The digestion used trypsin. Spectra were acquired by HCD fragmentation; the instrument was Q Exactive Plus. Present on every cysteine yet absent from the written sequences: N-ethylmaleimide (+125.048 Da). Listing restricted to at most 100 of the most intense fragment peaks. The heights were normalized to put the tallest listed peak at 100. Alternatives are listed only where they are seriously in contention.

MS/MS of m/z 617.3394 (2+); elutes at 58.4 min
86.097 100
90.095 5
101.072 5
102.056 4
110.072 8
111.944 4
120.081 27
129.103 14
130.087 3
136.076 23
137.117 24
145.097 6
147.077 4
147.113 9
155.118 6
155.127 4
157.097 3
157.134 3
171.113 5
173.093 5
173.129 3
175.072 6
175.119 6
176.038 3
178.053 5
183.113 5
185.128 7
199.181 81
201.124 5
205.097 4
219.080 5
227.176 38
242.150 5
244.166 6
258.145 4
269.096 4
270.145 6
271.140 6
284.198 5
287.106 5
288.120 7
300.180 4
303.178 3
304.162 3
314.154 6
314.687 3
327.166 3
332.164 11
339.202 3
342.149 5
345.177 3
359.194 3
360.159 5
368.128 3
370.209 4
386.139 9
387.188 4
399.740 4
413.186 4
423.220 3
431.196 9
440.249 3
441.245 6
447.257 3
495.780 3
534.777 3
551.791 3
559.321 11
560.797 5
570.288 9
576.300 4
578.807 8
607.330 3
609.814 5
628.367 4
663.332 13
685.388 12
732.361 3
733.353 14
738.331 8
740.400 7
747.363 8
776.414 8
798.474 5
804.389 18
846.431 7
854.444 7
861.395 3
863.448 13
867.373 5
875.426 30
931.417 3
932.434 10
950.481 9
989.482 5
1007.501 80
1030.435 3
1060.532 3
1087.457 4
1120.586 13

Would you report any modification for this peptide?
None.

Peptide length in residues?
Residue count: 12.

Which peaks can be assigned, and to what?
86.097: imm. L/I | 102.056: imm. E | 129.103: y1-H2O | 130.087: y1-NH3 | 147.077: int. SS-CO | 147.113: y1 | 171.113: int. LG | 173.129: int. SL-CO | 175.072: int. SS | 183.113: int. SL-H2O | 199.181: a2 | 201.124: int. SL | 227.176: b2 | 258.145: int. LGS | 284.198: b3 | 345.177: int. LGSS | 423.220: y8-H2O++ | 440.249: b5-H2O | 447.257: y4 | 551.791: y11-H2O++ | 560.797: y11++ | 576.300: y5 | 663.332: y6 | 776.414: y7 | 863.448: y8 | 950.481: y9 | 989.482: y10-H2O | 1007.501: y10 | 1120.586: y11

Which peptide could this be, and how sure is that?
ILGSSLSENSVK [0.99]